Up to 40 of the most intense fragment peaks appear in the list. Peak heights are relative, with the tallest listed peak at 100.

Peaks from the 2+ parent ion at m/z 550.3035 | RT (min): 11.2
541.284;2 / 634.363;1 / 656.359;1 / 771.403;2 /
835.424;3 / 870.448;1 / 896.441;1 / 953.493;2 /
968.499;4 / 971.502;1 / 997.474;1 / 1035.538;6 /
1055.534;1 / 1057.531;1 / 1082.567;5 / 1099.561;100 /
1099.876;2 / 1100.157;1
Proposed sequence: KTVDQHMKL
Probability correct: 0.90
Lower-ranked matches: none close
Modified residues: none
Elemental formula: C47H82N14O14S
Theoretical neutral mass: 1098.5856 Da
Error: +6.3 ppm
Share of listed intensity explained: 7%
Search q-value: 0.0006
From protein: Transcriptional regulator QRICH1 (QRICH1, Q2TAL8)
Protein's organism: Homo sapiens
Neutral mass: 1098.592 Da
Residues whose order the peaks leave open: V3-D4, Q5-K8
Matched peaks:
y5: 656.359
y7: 870.448
y8-H2O: 953.493
b8: 968.499
y8: 971.502

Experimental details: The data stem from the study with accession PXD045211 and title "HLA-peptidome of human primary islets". Sample from Homo sapiens. Experimental condition: material: pancreatic islets; clinical group: non-diabetic donor; treatment: none (untreated); extract: HLA class I-bound peptides (W6/32 immunoprecipitation). The peptides were not produced by a protease digestion step. Instrument of acquisition: timsTOF SCP.